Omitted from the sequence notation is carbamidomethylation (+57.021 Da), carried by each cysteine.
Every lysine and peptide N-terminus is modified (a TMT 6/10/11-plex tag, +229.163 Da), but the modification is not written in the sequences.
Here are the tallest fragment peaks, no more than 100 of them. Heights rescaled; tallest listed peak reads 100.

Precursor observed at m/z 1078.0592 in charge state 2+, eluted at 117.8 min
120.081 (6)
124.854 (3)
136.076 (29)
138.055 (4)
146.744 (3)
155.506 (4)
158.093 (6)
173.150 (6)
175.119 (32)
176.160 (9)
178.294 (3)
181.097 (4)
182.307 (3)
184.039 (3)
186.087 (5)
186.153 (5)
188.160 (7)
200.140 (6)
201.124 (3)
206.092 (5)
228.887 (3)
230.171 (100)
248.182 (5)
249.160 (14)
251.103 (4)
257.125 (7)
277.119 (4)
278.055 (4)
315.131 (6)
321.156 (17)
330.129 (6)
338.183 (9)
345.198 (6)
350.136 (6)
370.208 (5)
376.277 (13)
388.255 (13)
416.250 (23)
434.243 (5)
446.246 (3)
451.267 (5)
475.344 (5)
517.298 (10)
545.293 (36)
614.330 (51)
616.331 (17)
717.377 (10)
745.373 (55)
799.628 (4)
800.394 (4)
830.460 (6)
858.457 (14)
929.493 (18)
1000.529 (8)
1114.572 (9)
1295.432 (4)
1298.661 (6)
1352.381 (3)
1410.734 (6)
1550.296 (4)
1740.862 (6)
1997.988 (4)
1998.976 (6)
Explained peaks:
* 230.171 = whole tag
* 745.373 = b4
* 614.330 = y4
* 545.293 = b2
* 175.119 = y1
* 136.076 = Imm-Y
* 416.250 = b1
* 929.493 = b6
* 616.331 = b3
* 321.156 = y2-NH3
* 858.457 = b5
* 388.255 = a1
* 717.377 = a4
* 517.298 = a2
* 1114.572 = b8
* 338.183 = y2
* 1000.529 = b7
* 257.125 = int AAN
* 158.093 = y1-NH3
* 830.460 = a5
* 350.136 = int ADY
* 315.131 = int QAD
* 1410.734 = y12
* 330.129 = int EAE
* 370.208 = int IAAN
* 434.243 = y3-NH3
* 451.267 = y3
* 186.087 = int AN
* 800.394 = y6
Sequence: WEAEIAANIQADYLYR
Estimated probability: 99%
Other contenders: none close
Modified residues: only the fixed ones
Molecular formula: C96[13C]4H148N23[15N]O29
Theoretical neutral mass: 2154.0949 Da
Precursor mass error: +4.2 ppm
Precursor neutral mass: 2154.104 Da
Order not fixed by the main ion series: I9-Q10, A11-D12

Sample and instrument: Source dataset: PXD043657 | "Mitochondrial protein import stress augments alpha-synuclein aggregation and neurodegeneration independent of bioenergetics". The origin of the sample is Mus musculus. Conditions of this sample: material: spinal cord, Triton X-100 insoluble fraction; extract: 0.5% Triton X-100 insoluble fraction. For digestion, trypsin was used. The data come from Orbitrap Fusion Lumos.